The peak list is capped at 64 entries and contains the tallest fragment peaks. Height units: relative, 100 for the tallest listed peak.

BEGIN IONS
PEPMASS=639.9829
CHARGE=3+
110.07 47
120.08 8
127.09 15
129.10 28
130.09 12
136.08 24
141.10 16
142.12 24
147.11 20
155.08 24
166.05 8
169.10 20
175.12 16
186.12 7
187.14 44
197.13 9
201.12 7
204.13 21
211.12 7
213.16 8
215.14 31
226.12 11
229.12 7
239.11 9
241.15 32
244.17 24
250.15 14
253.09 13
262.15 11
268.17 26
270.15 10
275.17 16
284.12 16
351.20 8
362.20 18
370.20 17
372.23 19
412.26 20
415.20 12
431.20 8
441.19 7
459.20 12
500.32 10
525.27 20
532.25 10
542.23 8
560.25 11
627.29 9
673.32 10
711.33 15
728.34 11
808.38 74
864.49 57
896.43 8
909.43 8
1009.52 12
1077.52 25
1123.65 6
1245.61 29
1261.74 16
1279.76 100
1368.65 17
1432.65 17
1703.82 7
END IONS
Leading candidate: ITGYTHPAPATPADYSAGK 99%
Modifications: none
Molecular formula: C86H128N22O28
Precursor error: +0.0 ppm
Matched intensity: 45%
Order taken from the database: I1-T2, G3-H6, P7-A8, P9-A10, A13-D14
Peak assignments:
147.11	y1
204.13	y2
275.17	y3
362.20	y4
525.27	y5
711.33	y7
808.38	y8
909.43	y9
1077.52	y11
1245.61	y13
1703.82	y17
215.14	b2
1009.52	b10
129.10	y1-H2O
130.09	y1-NH3
186.12	y2-H2O
197.13	b2-H2O
187.14	a2
244.17	a3
270.15	int(PAT)
284.12	int(PAD)
459.20	int(GYTH)
110.07	Imm-H
136.08	Imm-Y

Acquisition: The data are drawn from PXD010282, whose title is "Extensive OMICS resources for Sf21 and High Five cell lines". The study covers Spodoptera frugiperda and Trichoplusia ni. Experimental condition: strain: Sf21; material: cells; extract: tryptic peptides, high pH reversed-phase prefractionated; method: MaxQuant Andromeda peak list, HCD FTMS. The proteins underwent trypsin digestion. The peak lists were processed by MaxQuant, which moves fragments of known charge to their 1+ m/z.